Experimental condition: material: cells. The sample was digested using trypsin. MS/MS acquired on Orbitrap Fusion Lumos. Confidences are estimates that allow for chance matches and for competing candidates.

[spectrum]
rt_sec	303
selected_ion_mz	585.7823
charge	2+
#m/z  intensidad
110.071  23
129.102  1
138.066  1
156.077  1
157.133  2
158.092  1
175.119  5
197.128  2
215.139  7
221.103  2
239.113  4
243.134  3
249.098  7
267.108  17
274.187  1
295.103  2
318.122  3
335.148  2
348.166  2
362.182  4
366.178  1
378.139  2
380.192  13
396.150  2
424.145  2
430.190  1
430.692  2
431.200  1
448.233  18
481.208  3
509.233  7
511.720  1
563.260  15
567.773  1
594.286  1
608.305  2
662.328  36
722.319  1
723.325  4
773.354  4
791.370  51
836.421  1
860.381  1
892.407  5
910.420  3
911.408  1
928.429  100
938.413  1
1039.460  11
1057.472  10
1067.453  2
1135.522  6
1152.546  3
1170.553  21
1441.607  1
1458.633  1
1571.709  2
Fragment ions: y1 +R (175.119), y2 +C[+57.0215] (335.148), y3 +L (448.233), y4 +D (563.260), y5 +V (662.328), y6 +E (791.370), y7 +H (928.429), y8 +E (1057.472), b2 +LE (243.134), b3 +H (380.192), b4 +E (509.233), b5 +V (608.305), b6 +D (723.325), b7 +L (836.421), y1-NH3 (158.092), y2-NH3 (318.122), y6-H2O (773.354), y7-H2O (910.420), y7-NH3 (911.408), y8-H2O (1039.460), b3-H2O (362.182), a2 (215.139), p (1170.553), internal EH-CO (239.113), internal EH-H2O (249.098), internal EH (267.108), internal HEV-H2O (348.166), internal HEV (366.178), internal EHE-H2O (378.139), internal EHE (396.150), immonium H (110.071)
Top candidate: LEHEVDLC[+57.0215]R
Conf.: secure
Mass error: +0.1 ppm
Explained intensity: 89%
Bonds covered: 8 of 8
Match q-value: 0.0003
Order not shown by the fragments: none